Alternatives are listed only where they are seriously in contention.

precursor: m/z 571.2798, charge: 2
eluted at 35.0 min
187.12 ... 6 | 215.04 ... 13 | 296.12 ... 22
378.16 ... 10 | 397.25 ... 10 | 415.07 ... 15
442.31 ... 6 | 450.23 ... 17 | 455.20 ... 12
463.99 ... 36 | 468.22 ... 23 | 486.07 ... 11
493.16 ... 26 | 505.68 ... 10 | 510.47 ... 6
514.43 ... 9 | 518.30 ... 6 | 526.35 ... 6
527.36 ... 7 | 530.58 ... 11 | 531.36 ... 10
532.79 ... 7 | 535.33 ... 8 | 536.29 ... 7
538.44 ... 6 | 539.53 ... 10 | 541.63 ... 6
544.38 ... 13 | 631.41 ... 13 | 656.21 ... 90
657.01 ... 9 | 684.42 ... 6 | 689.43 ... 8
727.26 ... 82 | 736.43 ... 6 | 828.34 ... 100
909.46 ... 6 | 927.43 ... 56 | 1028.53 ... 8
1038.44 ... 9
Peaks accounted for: 215.04 [b2], 296.12 [b3-H2O], 378.16 [y3], 397.25 [b4-H2O], 415.07 [b4 or y7++], 455.20 [y8-H2O++], 463.99 [y8++], 468.22 [b5-H2O], 493.16 [y4], 505.68 [y9-H2O++], 656.21 [y5], 727.26 [y6], 736.43 [a7], 828.34 [y7], 909.46 [y8-H2O], 927.43 [y8], 1028.53 [y9]
Best hit: LTVTAYDC(+71.04)GK
How sure: leaning, 75%

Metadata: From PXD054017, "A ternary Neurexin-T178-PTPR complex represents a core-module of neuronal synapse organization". The study's record names Mus musculus and Rattus norvegicus. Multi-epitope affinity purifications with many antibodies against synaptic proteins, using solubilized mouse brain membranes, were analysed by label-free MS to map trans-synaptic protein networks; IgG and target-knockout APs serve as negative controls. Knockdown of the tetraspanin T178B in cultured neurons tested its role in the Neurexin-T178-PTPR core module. Proteins were subjected to digestion with trypsin. The technique used to fragment the peptides was CID. Fragment tolerance: 0.5 m/z.